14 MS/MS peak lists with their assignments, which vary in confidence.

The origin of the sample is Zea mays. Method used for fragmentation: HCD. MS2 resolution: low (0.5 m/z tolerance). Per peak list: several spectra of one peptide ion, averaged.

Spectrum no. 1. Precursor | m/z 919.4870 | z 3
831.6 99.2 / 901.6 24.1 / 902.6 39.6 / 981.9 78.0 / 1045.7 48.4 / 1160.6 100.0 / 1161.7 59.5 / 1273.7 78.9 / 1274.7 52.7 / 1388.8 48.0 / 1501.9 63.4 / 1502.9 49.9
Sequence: TLALSGFSDIHIIDLDTIEVSNLNR
Estimated confidence: good, 90%
Peak annotations: y7 831.6; y9 1045.7; y10 1160.6; y11 1273.7; y12 1388.8; y13 1501.9; y10 isotope 1161.7; y11 isotope 1274.7; y13 isotope 1502.9

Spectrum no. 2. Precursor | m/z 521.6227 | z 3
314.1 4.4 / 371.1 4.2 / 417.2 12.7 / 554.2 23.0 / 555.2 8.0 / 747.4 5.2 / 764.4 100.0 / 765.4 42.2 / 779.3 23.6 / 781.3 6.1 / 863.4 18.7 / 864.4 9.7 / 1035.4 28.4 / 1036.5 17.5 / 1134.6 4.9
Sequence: VLTDVGDVPIHEIR
Estimated confidence: firm, 99%
Peak annotations: y3 417.2; y4 554.2; y6 764.4; y7 863.4; y9 1035.4; y10 1134.6; b3 314.1; y6-NH3 747.4; b8-H2O 781.3; y4 isotope 555.2; y6 isotope 765.4; y7 isotope 864.4; y9 isotope 1036.5

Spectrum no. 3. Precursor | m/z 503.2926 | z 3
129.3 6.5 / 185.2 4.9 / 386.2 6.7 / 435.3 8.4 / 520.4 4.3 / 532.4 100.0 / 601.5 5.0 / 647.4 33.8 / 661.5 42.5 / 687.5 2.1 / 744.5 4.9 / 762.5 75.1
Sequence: VPHLSIVTEFLPR
Estimated confidence: good, 90%
Peak annotations: y4 532.4; y5 661.5; y6 762.5; b6 647.4; y6-H2O 744.5

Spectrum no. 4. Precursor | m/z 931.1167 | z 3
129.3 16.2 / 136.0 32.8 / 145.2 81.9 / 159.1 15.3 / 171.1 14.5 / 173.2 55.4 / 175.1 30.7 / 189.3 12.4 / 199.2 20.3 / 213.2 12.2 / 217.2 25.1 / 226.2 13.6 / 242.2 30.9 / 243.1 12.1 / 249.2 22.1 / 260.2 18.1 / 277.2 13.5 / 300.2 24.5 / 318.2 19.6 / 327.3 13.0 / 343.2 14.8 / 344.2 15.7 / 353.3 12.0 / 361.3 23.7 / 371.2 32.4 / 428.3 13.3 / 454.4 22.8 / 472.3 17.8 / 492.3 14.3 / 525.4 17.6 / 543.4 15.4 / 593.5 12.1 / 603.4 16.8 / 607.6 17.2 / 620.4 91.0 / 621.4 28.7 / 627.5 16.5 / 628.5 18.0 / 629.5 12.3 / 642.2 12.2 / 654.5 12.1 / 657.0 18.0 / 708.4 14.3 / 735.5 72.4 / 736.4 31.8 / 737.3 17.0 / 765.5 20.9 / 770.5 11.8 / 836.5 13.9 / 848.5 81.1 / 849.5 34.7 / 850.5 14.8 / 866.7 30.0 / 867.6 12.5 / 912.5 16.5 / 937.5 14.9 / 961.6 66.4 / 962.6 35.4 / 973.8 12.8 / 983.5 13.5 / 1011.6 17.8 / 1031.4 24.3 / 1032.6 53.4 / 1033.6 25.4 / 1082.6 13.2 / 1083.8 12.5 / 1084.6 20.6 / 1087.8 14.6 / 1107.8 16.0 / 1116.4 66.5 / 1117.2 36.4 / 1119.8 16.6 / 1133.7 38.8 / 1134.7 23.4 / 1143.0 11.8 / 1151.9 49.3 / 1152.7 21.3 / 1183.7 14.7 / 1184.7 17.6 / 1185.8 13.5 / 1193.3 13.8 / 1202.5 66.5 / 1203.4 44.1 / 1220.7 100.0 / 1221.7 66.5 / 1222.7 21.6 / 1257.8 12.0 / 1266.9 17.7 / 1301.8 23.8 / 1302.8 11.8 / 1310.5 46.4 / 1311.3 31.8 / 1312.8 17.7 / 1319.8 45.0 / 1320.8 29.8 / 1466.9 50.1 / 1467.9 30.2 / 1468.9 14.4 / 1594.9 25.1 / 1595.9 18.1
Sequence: TASETAGLDVDHQFVSTALLDQMWR
Estimated confidence: firm, 99%
Peak annotations: y1 175.1; y2 361.3; y3 492.3; y4 620.4; y5 735.5; y6 848.5; y7 961.6; y8 1032.6; y9 1133.7; y10 1220.7; y11 1319.8; y12 1466.9; y13 1594.9; y14 2+ 866.7; y16 2+ 973.8; y17 2+ 1031.4; y18 2+ 1087.8; y19 2+ 1116.4; y20 2+ 1151.9; y21 2+ 1202.5; y22 2+ 1266.9; y23 2+ 1310.5; b2 173.2; b3 260.2; y2-NH3 344.2; y21-H2O 2+ 1193.3; y22-H2O 2+ 1257.8; b3-H2O 242.2; b4-H2O 371.2; b5-H2O 472.3; b6-H2O 543.4; b13-H2O 2+ 654.5; a2 145.2; imm W 159.1; y4 isotope 621.4; y5 isotope 736.4; y6 isotope 849.5; y7 isotope 962.6; y8 isotope 1033.6; y9 isotope 1134.7; y10 isotope 1221.7; y11 isotope 1320.8; y12 isotope 1467.9; y13 isotope 1595.9

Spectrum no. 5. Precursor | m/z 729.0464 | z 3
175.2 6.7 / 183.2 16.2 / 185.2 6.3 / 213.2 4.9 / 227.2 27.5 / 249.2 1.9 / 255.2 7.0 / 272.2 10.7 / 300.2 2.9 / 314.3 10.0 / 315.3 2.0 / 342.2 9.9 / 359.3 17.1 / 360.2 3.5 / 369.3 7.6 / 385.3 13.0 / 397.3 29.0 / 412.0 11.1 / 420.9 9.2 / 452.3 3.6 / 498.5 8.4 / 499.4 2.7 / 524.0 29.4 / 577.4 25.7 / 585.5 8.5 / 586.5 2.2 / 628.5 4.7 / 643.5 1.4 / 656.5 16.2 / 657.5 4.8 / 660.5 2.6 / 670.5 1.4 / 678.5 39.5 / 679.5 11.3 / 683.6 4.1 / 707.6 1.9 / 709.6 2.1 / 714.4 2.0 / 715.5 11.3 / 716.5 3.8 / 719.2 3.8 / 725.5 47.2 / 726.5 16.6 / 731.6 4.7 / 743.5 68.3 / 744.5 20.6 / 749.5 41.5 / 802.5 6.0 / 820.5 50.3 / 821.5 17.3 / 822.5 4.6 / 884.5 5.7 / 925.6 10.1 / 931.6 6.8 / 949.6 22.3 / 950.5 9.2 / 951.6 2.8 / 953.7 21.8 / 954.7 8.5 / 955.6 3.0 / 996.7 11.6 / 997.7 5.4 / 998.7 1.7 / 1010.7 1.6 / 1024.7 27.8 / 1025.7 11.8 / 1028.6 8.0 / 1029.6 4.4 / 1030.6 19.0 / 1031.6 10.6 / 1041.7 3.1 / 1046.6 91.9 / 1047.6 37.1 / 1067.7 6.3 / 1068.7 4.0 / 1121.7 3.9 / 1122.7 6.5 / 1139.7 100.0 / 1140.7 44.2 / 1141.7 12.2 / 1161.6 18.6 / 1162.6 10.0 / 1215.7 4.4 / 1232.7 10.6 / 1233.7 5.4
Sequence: RLDLSASPLADPEAATFASPR
Estimated confidence: firm, 99%
Peak annotations: y1 175.2; y2 272.2; y3 359.3; y5 577.4; y6 678.5; y7 749.5; y8 820.5; y9 949.6; y10 1046.6; y10 2+ 524.0; y11 1161.6; y12 1232.7; b3 385.3; b4 498.5; b5 585.5; b6 656.5; b7 743.5; b8 2+ 420.9; b9 953.7; b10 1024.7; b11 1139.7; b13 2+ 683.6; b14 2+ 719.2; y2-NH3 255.2; y3-NH3 342.2; y6-H2O 660.5; y7-H2O 731.6; y8-H2O 802.5; y9-H2O 931.6; y10-H2O 1028.6; y12-NH3 1215.7; b7-H2O 725.5; b11-H2O 1121.7; b11-NH3 1122.7; a7 715.5; a9 925.6; y3 isotope 360.2; b4 isotope 499.4; b5 isotope 586.5; b6 isotope 657.5; y6 isotope 679.5; b7 isotope 744.5; y8 isotope 821.5; y9 isotope 950.5; b9 isotope 954.7; b10 isotope 1025.7; y10 isotope 1047.6; b11 isotope 1140.7; y11 isotope 1162.6; y12 isotope 1233.7

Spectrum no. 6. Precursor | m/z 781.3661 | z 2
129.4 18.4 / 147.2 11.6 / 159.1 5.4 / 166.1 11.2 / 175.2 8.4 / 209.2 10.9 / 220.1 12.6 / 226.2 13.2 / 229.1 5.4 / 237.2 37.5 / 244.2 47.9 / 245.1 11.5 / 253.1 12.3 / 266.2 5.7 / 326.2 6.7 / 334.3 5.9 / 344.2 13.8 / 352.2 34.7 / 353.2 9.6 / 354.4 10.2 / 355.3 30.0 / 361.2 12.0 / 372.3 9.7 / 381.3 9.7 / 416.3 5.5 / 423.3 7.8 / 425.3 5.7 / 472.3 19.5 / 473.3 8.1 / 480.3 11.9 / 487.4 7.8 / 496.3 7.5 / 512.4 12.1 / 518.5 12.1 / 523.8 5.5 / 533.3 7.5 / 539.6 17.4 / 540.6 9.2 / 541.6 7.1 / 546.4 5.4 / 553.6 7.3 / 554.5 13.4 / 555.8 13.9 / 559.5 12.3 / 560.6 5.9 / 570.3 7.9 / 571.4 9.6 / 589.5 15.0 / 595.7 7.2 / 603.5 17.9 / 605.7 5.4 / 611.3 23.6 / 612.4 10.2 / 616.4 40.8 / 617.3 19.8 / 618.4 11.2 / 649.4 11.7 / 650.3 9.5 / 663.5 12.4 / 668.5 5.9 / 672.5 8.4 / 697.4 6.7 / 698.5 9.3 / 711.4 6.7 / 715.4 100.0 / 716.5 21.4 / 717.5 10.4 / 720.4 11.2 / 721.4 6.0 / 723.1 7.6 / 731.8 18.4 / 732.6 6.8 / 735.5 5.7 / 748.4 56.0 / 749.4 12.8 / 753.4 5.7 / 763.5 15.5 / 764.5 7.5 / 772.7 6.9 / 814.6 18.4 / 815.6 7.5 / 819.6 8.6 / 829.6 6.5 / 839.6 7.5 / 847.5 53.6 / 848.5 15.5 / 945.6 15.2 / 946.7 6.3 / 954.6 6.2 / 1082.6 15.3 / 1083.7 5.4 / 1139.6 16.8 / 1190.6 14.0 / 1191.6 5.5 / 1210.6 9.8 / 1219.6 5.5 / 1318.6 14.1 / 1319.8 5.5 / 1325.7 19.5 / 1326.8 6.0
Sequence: VHN[Deamidated]AGHMVPMDQPK
Estimated confidence: firm, 99%
Peak annotations: y1 147.2; y2 244.2; y3 372.3; y4 487.4; y5 618.4; y6 715.4; y7 814.6; y8 945.6; y9 1082.6; y10 1139.6; y10 2+ 570.3; y11 1210.6; y12 1325.7; y12 2+ 663.5; y13 2+ 731.8; b2 237.2; b3 352.2; b4 423.3; b5 480.3; b6 617.3; b7 748.4; b8 847.5; b11 1190.6; b12 1318.6; y2-H2O 226.2; y3-H2O 354.4; y6-H2O 697.4; b3-H2O 334.3; b8-H2O 829.6; a2 209.2; a7 720.4; b3 isotope 353.2; y6 isotope 716.5; b7 isotope 749.4; y7 isotope 815.6; b8 isotope 848.5; y8 isotope 946.7; y9 isotope 1083.7; b11 isotope 1191.6; b12 isotope 1319.8; y12 isotope 1326.8

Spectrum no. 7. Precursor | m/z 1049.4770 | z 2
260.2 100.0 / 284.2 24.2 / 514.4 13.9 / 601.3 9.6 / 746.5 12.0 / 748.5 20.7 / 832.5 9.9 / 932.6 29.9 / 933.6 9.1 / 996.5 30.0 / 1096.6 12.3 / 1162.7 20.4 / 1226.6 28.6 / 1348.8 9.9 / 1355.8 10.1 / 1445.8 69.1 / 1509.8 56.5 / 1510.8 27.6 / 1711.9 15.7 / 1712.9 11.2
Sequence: TWVDSPGEMVM[Oxidation]TNLTTGDK
Estimated confidence: fair, 80%
Other contenders: TWVDSPGEM[Oxidation]VMTNLTTGDK - speculative, 5%
Peak annotations, taking the likeliest candidate: y7 748.5; y9 996.5; y11 1226.6; y12 1355.8; y14 1509.8; y16 1711.9; y8-NH3 832.5; y14-H2O 2+ 746.5; a2 260.2; y14 isotope 1510.8; y16 isotope 1712.9

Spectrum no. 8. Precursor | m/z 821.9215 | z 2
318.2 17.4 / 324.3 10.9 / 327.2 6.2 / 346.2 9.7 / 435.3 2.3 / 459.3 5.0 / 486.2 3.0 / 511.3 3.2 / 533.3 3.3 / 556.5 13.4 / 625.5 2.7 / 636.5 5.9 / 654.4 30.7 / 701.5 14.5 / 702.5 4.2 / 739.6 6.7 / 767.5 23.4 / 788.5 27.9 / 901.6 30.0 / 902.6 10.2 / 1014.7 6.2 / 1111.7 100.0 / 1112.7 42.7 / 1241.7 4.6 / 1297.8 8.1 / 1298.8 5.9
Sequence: VDMGEPILSGADIPTK
Estimated confidence: good, 90%
Peak annotations: y7 701.5; y8 788.5; y9 901.6; y10 1014.7; y11 1111.7; y11 2+ 556.5; y13 1297.8; b3 346.2; y3-H2O 327.2; a3 318.2; y7 isotope 702.5; y9 isotope 902.6; y11 isotope 1112.7

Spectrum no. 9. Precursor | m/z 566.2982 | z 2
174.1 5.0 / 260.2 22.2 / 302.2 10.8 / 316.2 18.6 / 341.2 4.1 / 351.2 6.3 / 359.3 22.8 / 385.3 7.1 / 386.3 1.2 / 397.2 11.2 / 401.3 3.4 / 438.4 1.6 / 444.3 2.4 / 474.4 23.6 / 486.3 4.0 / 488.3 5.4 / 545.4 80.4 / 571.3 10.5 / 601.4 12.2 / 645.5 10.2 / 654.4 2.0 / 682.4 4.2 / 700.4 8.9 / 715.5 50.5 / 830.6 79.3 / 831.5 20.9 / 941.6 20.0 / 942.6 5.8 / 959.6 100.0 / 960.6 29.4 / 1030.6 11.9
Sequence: TAEDAVADVLK
Estimated confidence: firm, 99%
Peak annotations: y2 260.2; y3 359.3; y4 474.4; y5 545.4; y7 715.5; y8 830.6; y9 959.6; y10 1030.6; b3 302.2; b5 488.3; y3-H2O 341.2; y9-H2O 941.6; y8 isotope 831.5; y9 isotope 960.6

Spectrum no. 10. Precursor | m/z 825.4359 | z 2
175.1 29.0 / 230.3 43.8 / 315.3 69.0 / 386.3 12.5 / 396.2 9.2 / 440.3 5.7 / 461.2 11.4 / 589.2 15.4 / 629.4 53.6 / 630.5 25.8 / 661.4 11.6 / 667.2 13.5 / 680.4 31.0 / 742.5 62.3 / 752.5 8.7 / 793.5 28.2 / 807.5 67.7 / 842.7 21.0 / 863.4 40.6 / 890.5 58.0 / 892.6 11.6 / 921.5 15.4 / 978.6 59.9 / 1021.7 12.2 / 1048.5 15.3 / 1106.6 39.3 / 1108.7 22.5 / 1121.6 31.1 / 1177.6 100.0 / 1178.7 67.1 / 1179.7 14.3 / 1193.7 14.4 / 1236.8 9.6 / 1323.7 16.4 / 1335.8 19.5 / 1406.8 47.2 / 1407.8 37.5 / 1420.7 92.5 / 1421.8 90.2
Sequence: TKPSEEHVIAGWAPK
Estimated confidence: firm, 99%
Peak annotations: y3 315.3; y6 629.4; y7 742.5; y9 978.6; y11 1236.8; y12 1323.7; y13 1420.7; b2 230.3; b9 1021.7; b12 1335.8; b13 1406.8; b14 2+ 752.5; b8-H2O 890.5; a4 386.3; b4-H2O or b7-H2O 2+ 396.2; y6 isotope 630.5; b13 isotope 1407.8; y13 isotope 1421.8

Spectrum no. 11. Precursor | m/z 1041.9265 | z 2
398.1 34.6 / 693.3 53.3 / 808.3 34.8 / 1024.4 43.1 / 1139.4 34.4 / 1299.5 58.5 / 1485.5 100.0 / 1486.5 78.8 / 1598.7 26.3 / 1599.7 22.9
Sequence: SPNWIWC[Carbamidomethyl]DTDDTSTDNR
Estimated confidence: good, 90%
Peak annotations: y6 693.3; y7 808.3; y9 1024.4; y10 1139.4; y11 1299.5; y12 1485.5; y13 1598.7; y12 isotope 1486.5; y13 isotope 1599.7

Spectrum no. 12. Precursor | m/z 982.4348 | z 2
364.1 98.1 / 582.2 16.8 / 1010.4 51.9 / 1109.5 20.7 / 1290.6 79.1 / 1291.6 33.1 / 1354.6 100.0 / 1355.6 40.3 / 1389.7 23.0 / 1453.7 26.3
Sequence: SM[Oxidation]EFVGSTVESLTM[Oxidation]EER
Estimated confidence: good, 90%
Peak annotations: y8 1010.4; y9 1109.5; y12 1354.6; y13 1453.7; b3 364.1; a5 582.2; y12 isotope 1355.6

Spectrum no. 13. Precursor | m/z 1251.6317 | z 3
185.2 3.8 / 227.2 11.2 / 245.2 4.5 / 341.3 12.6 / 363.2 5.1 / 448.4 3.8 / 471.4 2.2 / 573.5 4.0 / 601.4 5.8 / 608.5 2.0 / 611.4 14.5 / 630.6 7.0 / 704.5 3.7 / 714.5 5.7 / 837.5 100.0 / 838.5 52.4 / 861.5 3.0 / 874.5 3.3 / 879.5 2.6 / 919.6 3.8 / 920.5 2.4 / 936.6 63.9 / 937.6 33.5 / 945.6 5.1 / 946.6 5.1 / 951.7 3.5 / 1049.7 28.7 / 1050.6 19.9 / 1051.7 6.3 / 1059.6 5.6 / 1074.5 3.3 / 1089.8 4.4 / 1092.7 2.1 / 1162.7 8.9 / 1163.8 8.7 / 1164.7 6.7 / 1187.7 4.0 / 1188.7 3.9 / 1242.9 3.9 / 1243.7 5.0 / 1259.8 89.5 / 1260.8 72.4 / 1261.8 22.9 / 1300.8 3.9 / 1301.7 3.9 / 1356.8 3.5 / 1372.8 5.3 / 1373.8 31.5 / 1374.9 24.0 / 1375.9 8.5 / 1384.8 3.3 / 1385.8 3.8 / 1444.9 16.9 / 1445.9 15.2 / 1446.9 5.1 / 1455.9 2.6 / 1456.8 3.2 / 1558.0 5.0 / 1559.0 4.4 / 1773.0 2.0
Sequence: SSSFPENFLLEALHSTGYSGALANPLIVPEYSVSR
Estimated confidence: good, 90%
Peak annotations: y4 448.4; y5 611.4; y7 837.5; y8 936.6; y9 1049.7; y10 1162.7; y11 1259.8; y11 2+ 630.6; y12 1373.8; y13 1444.9; y14 1558.0; y17 1773.0; y26 2+ 1372.8; y2-NH3 245.2; y8-NH3 919.6; y12-NH3 1356.8; y7 isotope 838.5; y8-NH3 isotope 920.5; y8 isotope 937.6; y9 isotope 1050.6; y11 isotope 1260.8; y12 isotope 1374.9; y13 isotope 1445.9; y14 isotope 1559.0

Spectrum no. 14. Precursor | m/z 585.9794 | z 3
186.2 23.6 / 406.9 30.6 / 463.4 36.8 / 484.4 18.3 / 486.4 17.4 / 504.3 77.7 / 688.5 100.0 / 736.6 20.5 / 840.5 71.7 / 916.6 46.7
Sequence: RKPSLEEIDALEEAR
Estimated confidence: good, 90%
Peak annotations: y4 504.3; y6 688.5; y8 916.6; y13 2+ 736.6; b7 840.5; y4-H2O 486.4